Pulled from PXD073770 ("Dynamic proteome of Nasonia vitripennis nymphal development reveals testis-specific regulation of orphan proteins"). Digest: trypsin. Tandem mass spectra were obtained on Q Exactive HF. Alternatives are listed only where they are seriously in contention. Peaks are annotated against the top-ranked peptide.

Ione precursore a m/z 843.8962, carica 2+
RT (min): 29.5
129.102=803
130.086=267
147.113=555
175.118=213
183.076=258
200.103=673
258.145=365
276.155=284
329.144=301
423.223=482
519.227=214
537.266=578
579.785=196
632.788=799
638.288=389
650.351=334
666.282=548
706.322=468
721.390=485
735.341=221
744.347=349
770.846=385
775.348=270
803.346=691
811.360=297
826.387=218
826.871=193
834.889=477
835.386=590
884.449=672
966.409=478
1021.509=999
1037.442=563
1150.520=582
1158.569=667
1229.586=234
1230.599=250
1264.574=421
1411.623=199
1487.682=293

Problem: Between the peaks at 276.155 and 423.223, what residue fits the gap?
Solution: The step is 147.068; phenylalanine (F) has residue mass 147.068 and matches it.

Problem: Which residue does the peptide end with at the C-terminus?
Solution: K = lysine.

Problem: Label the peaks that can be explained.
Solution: y1 147.113, y2 276.155, y3 423.223, y4 537.266, y5 650.351, y6 721.390, y7 884.449, y8 1021.509, y9 1158.569, y9²⁺ 579.785, y12 1487.682, y12²⁺ 744.347, b2 200.103, b3 329.144, b6 666.282, b7 803.346, b8 966.409, b9 1037.442, b9²⁺ 519.227, b10 1150.520, b11 1264.574, b11²⁺ 632.788, b12 1411.623, b12²⁺ 706.322, b13²⁺ 770.846, y1-H2O 129.102, y1-NH3 130.086, y2-H2O 258.145, y12-H2O²⁺ 735.341, b2-NH3 183.076, a6 638.288, a7 775.348, prec-H2O²⁺ 834.889, prec-NH3²⁺ 835.386

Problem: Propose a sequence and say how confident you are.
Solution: AQEEAHHYALNFEK
Confidence: confident